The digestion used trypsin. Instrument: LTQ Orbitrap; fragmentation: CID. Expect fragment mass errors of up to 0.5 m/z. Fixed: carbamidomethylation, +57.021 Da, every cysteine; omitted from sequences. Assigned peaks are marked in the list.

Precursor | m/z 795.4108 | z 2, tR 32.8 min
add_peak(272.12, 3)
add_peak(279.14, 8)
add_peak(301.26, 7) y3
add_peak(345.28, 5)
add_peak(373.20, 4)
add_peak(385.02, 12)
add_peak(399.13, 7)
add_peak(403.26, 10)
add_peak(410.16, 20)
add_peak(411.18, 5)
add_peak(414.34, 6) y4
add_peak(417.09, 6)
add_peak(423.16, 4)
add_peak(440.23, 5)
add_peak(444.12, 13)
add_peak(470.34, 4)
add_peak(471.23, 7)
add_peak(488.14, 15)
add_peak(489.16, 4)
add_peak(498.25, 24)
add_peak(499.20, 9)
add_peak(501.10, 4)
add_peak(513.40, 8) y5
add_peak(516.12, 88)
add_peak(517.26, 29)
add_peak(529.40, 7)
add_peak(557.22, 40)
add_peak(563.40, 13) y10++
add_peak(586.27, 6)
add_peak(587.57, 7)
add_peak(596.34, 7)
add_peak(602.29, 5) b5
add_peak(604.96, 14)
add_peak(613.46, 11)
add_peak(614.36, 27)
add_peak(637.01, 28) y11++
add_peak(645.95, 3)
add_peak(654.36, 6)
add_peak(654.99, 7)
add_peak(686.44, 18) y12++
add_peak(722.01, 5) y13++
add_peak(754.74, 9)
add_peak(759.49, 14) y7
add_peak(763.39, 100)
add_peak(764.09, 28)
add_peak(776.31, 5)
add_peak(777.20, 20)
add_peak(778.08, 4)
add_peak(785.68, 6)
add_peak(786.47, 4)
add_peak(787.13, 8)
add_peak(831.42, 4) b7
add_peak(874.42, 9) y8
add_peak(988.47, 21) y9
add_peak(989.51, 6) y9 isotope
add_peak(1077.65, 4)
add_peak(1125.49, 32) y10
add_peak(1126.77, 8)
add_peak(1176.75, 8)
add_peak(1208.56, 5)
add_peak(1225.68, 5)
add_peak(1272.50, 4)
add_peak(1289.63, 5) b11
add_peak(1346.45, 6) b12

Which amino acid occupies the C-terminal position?
K, lysine.

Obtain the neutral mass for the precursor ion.
1588.807 Da, calculated as (m/z − 1.00728) × 2.

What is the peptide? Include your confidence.
FAVM[+15.9949]HNDFVVLGPK [0.99]

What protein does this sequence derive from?
Substrate-binding domain-containing protein (LNN31_13085, A0ABY6HBJ7, Acetobacterium wieringae), residues 111 to 124 (shared; other genes: 2).

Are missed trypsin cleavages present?
No, none.

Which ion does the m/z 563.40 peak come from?
The identity of the m/z 563.40 peak is y10++: the last 10 residues (HNDFVVLGPK), charge 2+.